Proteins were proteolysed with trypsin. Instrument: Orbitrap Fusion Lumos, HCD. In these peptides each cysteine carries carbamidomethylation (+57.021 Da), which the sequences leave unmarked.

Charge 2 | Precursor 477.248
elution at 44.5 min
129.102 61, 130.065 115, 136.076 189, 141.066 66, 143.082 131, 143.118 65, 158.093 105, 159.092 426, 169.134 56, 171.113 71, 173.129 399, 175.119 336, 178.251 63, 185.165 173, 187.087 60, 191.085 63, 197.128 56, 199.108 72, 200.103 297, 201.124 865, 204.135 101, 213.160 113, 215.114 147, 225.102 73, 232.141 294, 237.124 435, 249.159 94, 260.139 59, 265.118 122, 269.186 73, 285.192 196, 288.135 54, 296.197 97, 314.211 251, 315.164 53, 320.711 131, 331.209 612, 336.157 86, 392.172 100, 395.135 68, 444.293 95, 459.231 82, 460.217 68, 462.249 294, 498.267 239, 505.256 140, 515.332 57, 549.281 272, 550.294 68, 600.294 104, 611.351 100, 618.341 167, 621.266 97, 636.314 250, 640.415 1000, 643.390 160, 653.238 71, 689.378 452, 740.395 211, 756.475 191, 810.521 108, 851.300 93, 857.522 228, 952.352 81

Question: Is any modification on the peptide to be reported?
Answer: No.

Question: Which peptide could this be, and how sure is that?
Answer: TYALLGCR - 98%

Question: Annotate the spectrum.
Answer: 175.12 [y1] | 392.17 [y3] | 505.26 [y4] | 618.34 [y5] | 689.38 [y6] | 265.12 [b2] | 336.16 [b3] | 158.09 [y1-NH3] | 237.12 [a2] | 136.08 [immonium Y]
Likely also present: AAGLPVVAVR (2+, m/z 476.80): 143.08 [b2] | 200.10 [b3] | 444.29 [y4] | 640.42 [y6] | 810.52 [y8]